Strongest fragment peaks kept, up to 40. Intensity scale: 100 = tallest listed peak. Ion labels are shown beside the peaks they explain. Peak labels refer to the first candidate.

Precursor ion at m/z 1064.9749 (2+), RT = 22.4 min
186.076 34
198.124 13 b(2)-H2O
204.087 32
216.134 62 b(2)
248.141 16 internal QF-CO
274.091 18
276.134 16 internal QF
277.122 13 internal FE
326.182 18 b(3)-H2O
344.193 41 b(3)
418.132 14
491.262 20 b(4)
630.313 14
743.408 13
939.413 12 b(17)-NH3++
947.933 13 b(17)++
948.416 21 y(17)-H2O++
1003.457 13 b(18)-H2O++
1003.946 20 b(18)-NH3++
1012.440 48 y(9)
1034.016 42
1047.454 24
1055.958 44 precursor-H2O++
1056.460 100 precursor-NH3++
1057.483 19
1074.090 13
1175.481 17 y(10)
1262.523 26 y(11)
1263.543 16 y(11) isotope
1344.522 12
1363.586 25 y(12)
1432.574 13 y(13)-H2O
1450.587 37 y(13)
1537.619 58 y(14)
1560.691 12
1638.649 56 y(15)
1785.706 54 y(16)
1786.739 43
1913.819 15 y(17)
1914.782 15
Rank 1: SKQFTSSTSYNRGDSTFES
Chance of being right: 99%
Formula: C89H133N25O36; Precursor mass error: +0.3 ppm; Matched intensity: 72%; Bonds covered: 10 of 18; Residues whose order the peaks leave open: S1-K2, N11-F17, E18-S19

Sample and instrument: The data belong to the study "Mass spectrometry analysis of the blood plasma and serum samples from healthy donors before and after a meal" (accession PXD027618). The sample was sourced from Homo sapiens. Sample conditions: material: blood serum; clinical group: healthy; extract: endogenous peptides (below 10 kDa ultrafiltrate, C18 desalted). Note that the peptides were measured with no protease digestion. Note that the instrument was Q Exactive HF.